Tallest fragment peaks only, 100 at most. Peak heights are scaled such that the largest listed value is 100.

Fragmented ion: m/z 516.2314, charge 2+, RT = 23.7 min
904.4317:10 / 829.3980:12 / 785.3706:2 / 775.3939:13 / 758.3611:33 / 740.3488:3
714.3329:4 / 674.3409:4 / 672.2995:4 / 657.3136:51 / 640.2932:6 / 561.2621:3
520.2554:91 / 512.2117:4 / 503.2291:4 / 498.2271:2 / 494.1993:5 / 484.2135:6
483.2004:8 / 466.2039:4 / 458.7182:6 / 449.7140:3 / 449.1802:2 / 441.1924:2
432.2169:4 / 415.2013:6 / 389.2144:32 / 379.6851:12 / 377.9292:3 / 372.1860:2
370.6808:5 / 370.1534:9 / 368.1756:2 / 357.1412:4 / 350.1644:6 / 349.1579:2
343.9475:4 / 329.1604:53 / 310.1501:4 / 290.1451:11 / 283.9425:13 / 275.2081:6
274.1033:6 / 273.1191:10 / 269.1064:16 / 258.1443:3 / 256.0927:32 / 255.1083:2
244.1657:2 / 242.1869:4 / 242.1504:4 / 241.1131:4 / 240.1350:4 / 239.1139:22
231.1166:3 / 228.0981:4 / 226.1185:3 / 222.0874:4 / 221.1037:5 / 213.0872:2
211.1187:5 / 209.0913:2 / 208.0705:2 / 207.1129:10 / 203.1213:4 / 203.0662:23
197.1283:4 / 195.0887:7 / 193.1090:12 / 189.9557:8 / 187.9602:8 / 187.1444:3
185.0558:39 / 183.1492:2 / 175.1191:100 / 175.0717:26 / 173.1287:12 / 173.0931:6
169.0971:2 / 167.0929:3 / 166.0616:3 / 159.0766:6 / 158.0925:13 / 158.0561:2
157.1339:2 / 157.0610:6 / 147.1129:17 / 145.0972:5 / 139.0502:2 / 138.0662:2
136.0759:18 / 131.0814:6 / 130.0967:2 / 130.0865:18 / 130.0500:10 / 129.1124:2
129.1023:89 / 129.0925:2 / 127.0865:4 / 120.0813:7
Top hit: DSATHMVDR
Reliability: 0.99
Molecular formula: C40H66N14O16S; Calculated mass: 1030.4502 Da; Precursor mass error: -1.9 ppm; Backbone bonds with an ion: 8 of 8; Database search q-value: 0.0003; Precursor neutral mass: 1030.448 Da; Order not fixed by the main ion series: none
Peak assignments: {"129.1124": "R immonium", "131.0814": "internal SA-CO", "145.0972": "internal AT-CO", "158.0925": "y1-NH3", "159.0766": "internal SA", "173.0931": "internal AT", "175.0717": "a2", "175.1191": "y1", "185.0558": "b2-H2O", "203.0662": "b2", "203.1213": "internal MV-CO", "211.1187": "internal TH-CO", "221.1037": "internal TH-H2O", "231.1166": "internal MV", "239.1139": "internal TH", "241.1131": "internal HM-CO", "256.0927": "b3-H2O", "269.1064": "internal HM", "273.1191": "y2-NH3", "274.1033": "b3", "290.1451": "y2", "310.1501": "internal ATH", "329.1604": "y5(2+)", "357.1412": "b4-H2O", "368.1756": "internal HMV", "370.1534": "internal THM", "370.6808": "y6-H2O(2+)", "372.1860": "y3-NH3", "379.6851": "y6(2+)", "389.2144": "y3", "415.2013": "y7(2+)", "441.1924": "internal ATHM", "449.7140": "y8-H2O(2+)", "458.7182": "y8(2+)", "483.2004": "internal HMVD", "484.2135": "a5", "494.1993": "b5-H2O", "503.2291": "y4-NH3", "512.2117": "b5", "520.2554": "y4", "640.2932": "y5-NH3", "657.3136": "y5", "740.3488": "y6-H2O", "758.3611": "y6", "829.3980": "y7"}

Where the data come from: The proteins underwent trypsin digestion. Instrument: Q Exactive, HCD.